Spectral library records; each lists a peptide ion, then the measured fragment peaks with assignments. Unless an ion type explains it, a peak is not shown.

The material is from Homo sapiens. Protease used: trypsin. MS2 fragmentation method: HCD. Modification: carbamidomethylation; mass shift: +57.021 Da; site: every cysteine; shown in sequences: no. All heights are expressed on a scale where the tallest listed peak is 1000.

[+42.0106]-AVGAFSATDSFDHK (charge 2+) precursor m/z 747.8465
1282.582 158 y(12),
1154.505 362 y(10),
1007.445 527 y(9),
989.432 97 y(9)-H2O,
920.411 223 y(8),
902.402 53 y(8)-H2O,
849.374 191 y(7),
831.359 56 y(7)-H2O,
641.793 60 y(12)(2+),
633.298 181 y(5),
488.252 49 b(5),
341.183 523 b(4),
284.173 251 y(2),
270.146 1000 b(3),
266.162 53 y(2)-H2O,
213.123 402 b(2),
159.077 111 SA internal,
131.082 51 SA-CO internal,
129.103 53 y(1)-H2O,
120.081 221 imm F,
110.072 110 imm H
Match confidence: near certain, 99%

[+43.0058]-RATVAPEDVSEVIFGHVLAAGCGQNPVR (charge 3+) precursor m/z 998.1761
1614.820 189 b(15),
1582.794 137 y(15),
1435.721 199 y(14),
1410.725 144 b(13),
1297.641 204 b(12),
1241.644 358 y(12),
1198.568 210 b(11),
1142.574 1000 y(11),
1053.551 128 b(20)(2+),
1029.489 603 y(10),
1018.534 260 b(19)(2+) 13C,
1018.039 188 b(19)(2+),
992.504 408 precursor-NH3(3+),
958.454 498 y(9),
925.974 511 b(17)(2+),
887.416 476 y(8),
883.427 249 b(8),
876.441 450 b(16)(2+),
689.854 163 y(13)(2+),
649.321 125 b(12)(2+),
542.306 275 b(5),
491.752 139 b(9)(2+),
471.269 115 b(4),
371.240 140 y(3),
201.123 114 TV internal,
175.119 235 y(1),
173.129 176 TV-CO internal,
120.081 261 imm F,
110.072 597 imm H
Match confidence: near certain, 99%